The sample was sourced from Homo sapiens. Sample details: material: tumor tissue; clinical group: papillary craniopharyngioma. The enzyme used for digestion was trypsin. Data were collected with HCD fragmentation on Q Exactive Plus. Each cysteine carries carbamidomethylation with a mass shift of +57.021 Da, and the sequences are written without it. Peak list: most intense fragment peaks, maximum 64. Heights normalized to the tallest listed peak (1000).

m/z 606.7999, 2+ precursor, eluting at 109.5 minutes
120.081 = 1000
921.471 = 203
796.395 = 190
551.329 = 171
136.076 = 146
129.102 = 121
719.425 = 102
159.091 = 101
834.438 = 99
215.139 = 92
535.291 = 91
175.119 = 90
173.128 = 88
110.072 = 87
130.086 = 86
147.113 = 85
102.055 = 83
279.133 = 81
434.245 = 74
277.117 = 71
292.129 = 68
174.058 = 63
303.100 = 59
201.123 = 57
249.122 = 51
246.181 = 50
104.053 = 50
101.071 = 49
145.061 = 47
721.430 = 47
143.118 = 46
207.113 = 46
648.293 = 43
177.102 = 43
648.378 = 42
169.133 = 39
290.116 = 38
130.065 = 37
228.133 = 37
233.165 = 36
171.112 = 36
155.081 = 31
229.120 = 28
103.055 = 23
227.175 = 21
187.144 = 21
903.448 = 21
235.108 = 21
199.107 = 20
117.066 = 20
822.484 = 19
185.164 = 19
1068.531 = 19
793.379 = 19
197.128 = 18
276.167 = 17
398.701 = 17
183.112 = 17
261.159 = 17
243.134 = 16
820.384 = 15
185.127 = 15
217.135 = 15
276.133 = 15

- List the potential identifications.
  #1 SGFSDALTGMVK: firm, 99%

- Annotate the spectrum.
  y1: 147.113
y2: 246.181
y4: 434.245
y5: 535.291
y6: 648.378
y8: 834.438
y9: 921.471
y10: 1068.531
b2: 145.061
b3: 292.129
y1-H2O: 129.102
y1-NH3: 130.086
a2: 117.066
internal-AL: 185.127
internal-LT-CO: 187.144
internal-LT-H2O: 197.128
internal-FS-CO: 207.113
internal-LT: 215.139
internal-FS: 235.108
internal-TGM: 290.116
imm(M): 104.053
imm(F): 120.081

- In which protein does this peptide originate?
  Collagen alpha-1(XIV) chain (COL14A1, Q05707), residues 905 to 916.

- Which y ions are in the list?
  y1, y2, y4, y5, y6, y8, y9 and y10.

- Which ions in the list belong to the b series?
  b2 and b3.